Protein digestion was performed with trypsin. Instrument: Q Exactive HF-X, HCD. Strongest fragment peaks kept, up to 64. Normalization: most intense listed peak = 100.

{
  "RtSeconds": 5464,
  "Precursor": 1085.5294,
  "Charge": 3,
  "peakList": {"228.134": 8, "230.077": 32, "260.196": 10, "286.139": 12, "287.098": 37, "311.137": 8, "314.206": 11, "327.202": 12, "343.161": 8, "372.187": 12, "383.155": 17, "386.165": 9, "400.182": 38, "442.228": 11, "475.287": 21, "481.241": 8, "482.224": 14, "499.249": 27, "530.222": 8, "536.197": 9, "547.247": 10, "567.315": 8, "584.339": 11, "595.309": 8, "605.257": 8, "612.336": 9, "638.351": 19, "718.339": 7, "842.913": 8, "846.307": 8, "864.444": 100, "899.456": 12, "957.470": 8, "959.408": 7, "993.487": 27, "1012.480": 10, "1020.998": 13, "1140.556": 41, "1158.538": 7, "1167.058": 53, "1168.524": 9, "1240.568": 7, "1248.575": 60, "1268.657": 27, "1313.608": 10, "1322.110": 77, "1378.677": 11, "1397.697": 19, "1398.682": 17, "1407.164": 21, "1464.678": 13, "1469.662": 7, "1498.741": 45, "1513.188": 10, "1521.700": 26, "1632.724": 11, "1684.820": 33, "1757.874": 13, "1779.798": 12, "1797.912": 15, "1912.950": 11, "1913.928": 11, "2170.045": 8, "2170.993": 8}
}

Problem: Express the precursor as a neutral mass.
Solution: First m/z − 1.00728, then × 3: 3253.566 Da.

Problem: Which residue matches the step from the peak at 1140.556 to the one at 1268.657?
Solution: Difference 128.101, in line with lysine (K) (residue mass 128.095).

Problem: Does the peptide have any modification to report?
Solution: None.

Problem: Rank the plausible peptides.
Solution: VINDGLFYYEQDLWTEKFEPEYSQIK
How sure: 99%

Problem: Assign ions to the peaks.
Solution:
260.196 → y2
475.287 → y4
638.351 → y5
864.444 → y7
993.487 → y8
1140.556 → y9
1268.657 → y10
1397.697 → y11
1498.741 → y12
1684.820 → y13
842.913 → y13^2
1797.912 → y14
899.456 → y14^2
1912.950 → y15
1020.998 → y16^2
2170.045 → y17
1167.058 → y18^2
1248.575 → y19^2
1322.110 → y20^2
1378.677 → y21^2
1407.164 → y22^2
1464.678 → y23^2
1521.700 → y24^2
327.202 → b3
442.228 → b4
499.249 → b5
612.336 → b6
1012.480 → y16-NH3^2
1158.538 → y18-NH3^2
1313.608 → y20-NH3^2
1513.188 → y24-NH3^2
481.241 → b5-H2O
482.224 → b5-NH3
595.309 → b6-NH3
584.339 → a6
228.134 → int. IN
230.077 → int. ND
286.139 → int. DGL
287.098 → int. NDG
311.137 → int. FY
343.161 → int. IND
400.182 → int. INDG
536.197 → int. YEQD
605.257 → int. PEYSQ
718.339 → int. PEYSQI